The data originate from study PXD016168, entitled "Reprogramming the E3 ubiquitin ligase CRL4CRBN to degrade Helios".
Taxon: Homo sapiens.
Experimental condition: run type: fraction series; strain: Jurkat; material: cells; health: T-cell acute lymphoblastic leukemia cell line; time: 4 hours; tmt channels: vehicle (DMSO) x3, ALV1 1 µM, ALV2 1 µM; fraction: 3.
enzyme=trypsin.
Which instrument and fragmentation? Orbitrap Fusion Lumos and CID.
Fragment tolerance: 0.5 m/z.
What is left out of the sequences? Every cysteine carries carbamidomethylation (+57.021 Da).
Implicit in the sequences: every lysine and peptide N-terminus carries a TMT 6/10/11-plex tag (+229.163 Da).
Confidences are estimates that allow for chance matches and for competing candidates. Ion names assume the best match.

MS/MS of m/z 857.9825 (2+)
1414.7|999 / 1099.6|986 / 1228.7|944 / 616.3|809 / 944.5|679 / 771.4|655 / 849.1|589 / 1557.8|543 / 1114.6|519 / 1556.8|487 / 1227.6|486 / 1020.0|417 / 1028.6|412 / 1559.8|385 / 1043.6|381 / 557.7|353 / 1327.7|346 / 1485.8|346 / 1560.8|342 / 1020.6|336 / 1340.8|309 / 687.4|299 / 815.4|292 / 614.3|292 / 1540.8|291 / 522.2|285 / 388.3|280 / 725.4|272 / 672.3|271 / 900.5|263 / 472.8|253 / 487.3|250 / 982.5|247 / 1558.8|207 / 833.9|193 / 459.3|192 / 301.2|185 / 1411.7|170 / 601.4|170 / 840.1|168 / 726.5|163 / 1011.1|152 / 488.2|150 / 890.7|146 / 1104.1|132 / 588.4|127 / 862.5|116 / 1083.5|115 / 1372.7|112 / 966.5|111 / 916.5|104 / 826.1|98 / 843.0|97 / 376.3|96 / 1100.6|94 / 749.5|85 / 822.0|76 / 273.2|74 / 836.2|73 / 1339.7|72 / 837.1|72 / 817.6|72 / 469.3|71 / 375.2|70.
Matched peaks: 1414.7 y13; 1099.6 y10; 1228.7 y11; 616.3 b4; 944.5 b7; 771.4 y7; 849.1 prec-18(2+); 1114.6 b9; 1227.6 b10; 1028.6 y9; 1043.6 b8; 1327.7 y12; 1340.8 b11; 687.4 b5; 815.4 b6; 1540.8 b13; 388.3 b2; 672.3 y6; 900.5 y8; 487.3 b3; 459.3 a3; 301.2 b1; 1411.7 b12; 601.4 y5; 488.2 y4; 588.4 a4; 916.5 a7; 1100.6 y10 13C; 273.2 a1; 469.3 b3-18; 375.2 y3
Potential peptides:
* ASVEAQEVALLAER - 0.99
Mods: only the fixed ones
Elemental formula: C71[13C]4H128N19[15N]O25
Calculated mass: 1713.9464 Da
Precursor error: +2.4 ppm
Backbone bonds with an ion: 13 of 13
Protein's organism: Homo sapiens
Measured neutral mass: 1713.950 Da
Residues whose order the peaks leave open: none